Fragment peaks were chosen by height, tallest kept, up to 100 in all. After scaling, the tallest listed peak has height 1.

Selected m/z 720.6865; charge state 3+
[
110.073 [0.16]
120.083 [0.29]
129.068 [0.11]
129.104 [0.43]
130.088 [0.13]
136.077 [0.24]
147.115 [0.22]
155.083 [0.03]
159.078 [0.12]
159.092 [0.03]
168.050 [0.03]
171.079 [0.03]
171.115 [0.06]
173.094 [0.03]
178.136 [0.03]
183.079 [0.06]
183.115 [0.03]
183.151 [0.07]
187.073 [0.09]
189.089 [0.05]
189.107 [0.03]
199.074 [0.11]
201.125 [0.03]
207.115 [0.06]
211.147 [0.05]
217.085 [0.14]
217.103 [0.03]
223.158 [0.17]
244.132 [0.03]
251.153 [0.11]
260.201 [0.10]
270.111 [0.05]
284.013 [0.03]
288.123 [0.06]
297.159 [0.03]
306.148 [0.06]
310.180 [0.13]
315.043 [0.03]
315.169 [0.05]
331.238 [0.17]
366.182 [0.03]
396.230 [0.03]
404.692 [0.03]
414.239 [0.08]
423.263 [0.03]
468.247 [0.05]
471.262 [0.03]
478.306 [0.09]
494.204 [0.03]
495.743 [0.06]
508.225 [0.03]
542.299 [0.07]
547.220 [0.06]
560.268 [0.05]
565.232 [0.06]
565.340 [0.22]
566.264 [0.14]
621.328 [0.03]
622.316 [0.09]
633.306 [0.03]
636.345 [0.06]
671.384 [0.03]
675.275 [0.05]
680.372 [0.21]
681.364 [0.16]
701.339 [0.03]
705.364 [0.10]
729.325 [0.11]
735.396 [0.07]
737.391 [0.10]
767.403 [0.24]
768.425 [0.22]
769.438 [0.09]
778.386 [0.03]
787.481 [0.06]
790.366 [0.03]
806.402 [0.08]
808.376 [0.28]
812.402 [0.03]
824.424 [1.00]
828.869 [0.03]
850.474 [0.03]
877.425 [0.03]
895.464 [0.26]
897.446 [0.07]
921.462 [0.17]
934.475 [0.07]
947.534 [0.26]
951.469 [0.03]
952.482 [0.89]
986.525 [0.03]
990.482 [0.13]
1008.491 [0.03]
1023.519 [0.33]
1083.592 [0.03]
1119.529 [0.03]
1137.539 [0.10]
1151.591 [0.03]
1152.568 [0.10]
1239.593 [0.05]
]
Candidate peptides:
1. EKVGSFC[+57.0215]LSEAGAGSDSFALK 0.95
2. EKGVSFC[+57.0215]LSEAGAGSDSFALK 0.05
Modified residues: carbamidomethylation on C7 | Precursor mass error: +7.9 ppm | Bond coverage: 15 of 20 | Protein's organism: Homo sapiens | Order not shown by the fragments: E1-G4, S5-C7
Labelled peaks for the leading candidate:
120.083 immonium F
129.068 internal AG
129.104 y1-H2O
130.088 y1-NH3
147.115 y1
183.115 internal LS-H2O
189.089 internal SE-CO
199.074 internal SE-H2O
201.125 internal LS
217.085 internal SE
244.132 internal VGS
260.201 y2
270.111 internal SEA-H2O
288.123 internal SEA
306.148 internal SFA
331.238 y3
396.230 b4-H2O
404.692 b7++
414.239 b4
478.306 y4
495.743 b9-H2O++
560.268 b10-H2O++
565.340 y5
633.306 b12++
680.372 y6
767.403 y7
790.366 b7-H2O
808.376 b7
824.424 y8
895.464 y9
921.462 b8
934.475 y10-H2O
952.482 y10
990.482 b9-H2O
1008.491 b9
1023.519 y11
1119.529 b10-H2O
1137.539 b10
1152.568 y12
1239.593 y13

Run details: The sample comes from Homo sapiens. Fragmentation | HCD.